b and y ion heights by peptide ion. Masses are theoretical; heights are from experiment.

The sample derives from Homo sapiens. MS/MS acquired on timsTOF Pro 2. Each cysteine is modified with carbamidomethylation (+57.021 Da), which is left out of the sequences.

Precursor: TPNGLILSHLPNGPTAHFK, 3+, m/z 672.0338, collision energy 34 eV
294.181: 54% <y(2)>
350.692: 71% <y(6)(2+)>
431.240: 54% <y(3)>
467.261: 58% <b(9)(2+)>
484.751: 79% <y(9)(2+)>
502.277: 48% <y(4)>
523.803: 100% <b(10)(2+)>
541.293: 41% <y(10)(2+)>
596.340: 39% <b(6)>
609.823: 52% <y(11)(2+)>
700.378: 73% <y(6)>
709.424: 37% <b(7)>
709.881: 62% <y(13)(2+)>
757.399: 72% <y(7)>
766.423: 96% <y(14)(2+)>
792.431: 41% <b(16)(2+)>
796.456: 62% <b(8)>
851.475: 62% <y(16)(2+)>
871.442: 38% <y(8)>
933.515: 23% <b(9)>
934.494: 50% <b(18)(2+)>
968.495: 66% <y(9)>
1046.599: 41% <b(10)>
1081.579: 16% <y(10)>
1218.638: 30% <y(11)>

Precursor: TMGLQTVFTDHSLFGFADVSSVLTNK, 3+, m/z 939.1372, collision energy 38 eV
261.156: 74% <y(2)>
403.201: 67% <b(4)>
748.420: 57% <y(7)>
847.488: 56% <y(8)>
927.448: 100% <b(17)(2+)>
1237.642: 22% <y(12)>
1263.647: 83% <y(23)(2+)>
1292.158: 44% <y(24)(2+)>

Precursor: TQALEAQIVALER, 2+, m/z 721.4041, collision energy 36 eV
301.151: 91% <b(3)>
587.351: 20% <y(5)>
614.314: 100% <b(6)>
700.435: 50% <y(6)>
742.373: 51% <b(7)>
828.494: 60% <y(7)>
899.531: 64% <y(8)>
1028.573: 50% <y(9)>
1141.658: 71% <y(10)>
1212.695: 31% <y(11)>

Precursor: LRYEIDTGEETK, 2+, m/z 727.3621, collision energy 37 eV
248.160: 39% <y(2)>
270.192: 38% <b(2)>
377.203: 47% <y(3)>
433.256: 59% <b(3)>
562.298: 69% <b(4)>
563.267: 100% <y(5)>
664.315: 47% <y(6)>
675.382: 68% <b(5)>
779.342: 57% <y(7)>
790.409: 72% <b(6)>
891.457: 49% <b(7)>
948.479: 59% <b(8)>
1077.521: 61% <b(9)>
1206.564: 39% <b(10)>
1307.611: 26% <b(11)>

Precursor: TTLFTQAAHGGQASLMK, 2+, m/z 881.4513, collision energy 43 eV
278.153: 86% <y(2)>
316.187: 39% <b(3)>
463.255: 79% <b(4)>
549.307: 49% <y(5)>
564.303: 43% <b(5)>
692.361: 87% <b(6)>
734.387: 100% <y(7)>
763.398: 61% <b(7)>
791.408: 28% <y(8)>
834.436: 51% <b(8)>
928.467: 46% <y(9)>
999.504: 64% <y(10)>
1070.541: 62% <y(11)>
1299.647: 36% <y(13)>